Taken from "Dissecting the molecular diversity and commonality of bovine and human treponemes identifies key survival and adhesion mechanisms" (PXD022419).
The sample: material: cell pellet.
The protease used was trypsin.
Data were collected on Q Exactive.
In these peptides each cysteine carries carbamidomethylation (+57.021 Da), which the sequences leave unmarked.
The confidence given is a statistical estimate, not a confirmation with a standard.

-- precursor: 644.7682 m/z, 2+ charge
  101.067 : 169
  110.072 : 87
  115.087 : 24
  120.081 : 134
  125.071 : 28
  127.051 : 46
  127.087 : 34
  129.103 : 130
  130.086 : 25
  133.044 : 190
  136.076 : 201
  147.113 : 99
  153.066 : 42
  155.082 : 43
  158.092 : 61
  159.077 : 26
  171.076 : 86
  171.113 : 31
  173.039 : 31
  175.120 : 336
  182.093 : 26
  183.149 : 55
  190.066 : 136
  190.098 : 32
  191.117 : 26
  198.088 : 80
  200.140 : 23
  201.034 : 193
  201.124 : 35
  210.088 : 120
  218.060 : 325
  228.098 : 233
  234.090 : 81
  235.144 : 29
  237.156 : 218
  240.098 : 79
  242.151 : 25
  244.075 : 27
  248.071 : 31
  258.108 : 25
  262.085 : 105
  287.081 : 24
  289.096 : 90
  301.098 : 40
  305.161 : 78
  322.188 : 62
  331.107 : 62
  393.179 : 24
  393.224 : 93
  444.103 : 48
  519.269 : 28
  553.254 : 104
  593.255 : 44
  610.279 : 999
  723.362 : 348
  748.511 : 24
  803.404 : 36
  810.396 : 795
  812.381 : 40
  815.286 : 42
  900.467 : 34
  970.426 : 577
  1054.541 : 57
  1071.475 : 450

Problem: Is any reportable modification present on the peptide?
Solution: No, none to report.

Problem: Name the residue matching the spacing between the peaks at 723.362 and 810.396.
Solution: Delta = 87.034; match: serine (S) (residue mass 87.032).

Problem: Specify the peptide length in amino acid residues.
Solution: 11 residues in total.

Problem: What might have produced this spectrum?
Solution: GCTCSIGCAFR - secure, 99%

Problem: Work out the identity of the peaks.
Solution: y5 610.279, y7 810.396, y8 970.426, y9 1071.475, y6 723.362, y1 175.120, b2 218.060, imm. C(cam) 133.044, a2 190.066, imm. F 120.081, internal-CT 262.085, y4 553.254, y3 393.224, internal-GCA 289.096, internal-CT-28 234.090, y2-17 305.161, y2 322.188, y1-17 158.092, y5-17 593.255, b3-18 301.098, internal-SI 201.124, internal-CS 248.071, internal-IG 171.113, internal-CT-18 244.075